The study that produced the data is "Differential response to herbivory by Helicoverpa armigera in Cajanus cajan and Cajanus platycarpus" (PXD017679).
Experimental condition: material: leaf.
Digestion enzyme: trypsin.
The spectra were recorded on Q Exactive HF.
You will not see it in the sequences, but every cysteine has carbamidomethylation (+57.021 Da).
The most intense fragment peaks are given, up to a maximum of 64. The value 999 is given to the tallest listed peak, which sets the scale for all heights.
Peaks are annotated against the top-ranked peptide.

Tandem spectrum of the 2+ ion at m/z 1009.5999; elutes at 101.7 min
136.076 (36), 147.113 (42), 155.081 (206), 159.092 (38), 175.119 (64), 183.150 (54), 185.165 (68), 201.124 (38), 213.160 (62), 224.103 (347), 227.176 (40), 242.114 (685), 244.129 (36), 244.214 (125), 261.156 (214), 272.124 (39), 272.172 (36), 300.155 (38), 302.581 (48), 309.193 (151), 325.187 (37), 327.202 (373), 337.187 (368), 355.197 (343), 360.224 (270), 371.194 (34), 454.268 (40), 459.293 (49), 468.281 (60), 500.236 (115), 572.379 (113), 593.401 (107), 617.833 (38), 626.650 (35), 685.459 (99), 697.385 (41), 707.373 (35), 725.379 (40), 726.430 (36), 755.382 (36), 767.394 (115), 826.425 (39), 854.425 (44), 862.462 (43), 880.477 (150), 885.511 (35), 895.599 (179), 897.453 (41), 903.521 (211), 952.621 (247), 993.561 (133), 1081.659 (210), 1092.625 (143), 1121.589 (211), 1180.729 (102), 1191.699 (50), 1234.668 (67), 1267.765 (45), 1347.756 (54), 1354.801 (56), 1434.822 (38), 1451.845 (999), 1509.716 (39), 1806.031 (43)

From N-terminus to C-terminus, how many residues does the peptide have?
Length: 20 residues.

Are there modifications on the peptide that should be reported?
None to report.

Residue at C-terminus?
K, that is, lysine.

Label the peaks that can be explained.
147.113: y1+, 261.156: y2+, 360.224: y3+, 459.293: y4+, 572.379: y5+, 685.459: y6+, 895.599: y8+, 952.621: y9+, 1081.659: y10+, 1180.729: y11+, 1267.765: y12+, 1354.801: y13+, 1451.845: y14+, 726.430: y14++, 1806.031: y18+, 903.521: y18++, 213.160: b2+, 454.268: b5+, 244.129: y2-NH3+, 1434.822: y14-NH3+, 185.165: a2+, 224.103: int. PGS-H2O, 242.114: int. PGS, 272.124: int. PSS, 355.197: int. PGSL, 371.194: int. PSSV, 500.236: int. PSSVE

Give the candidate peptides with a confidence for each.
IVPGSLPSSVEGPIILVVNK (confident, 99%)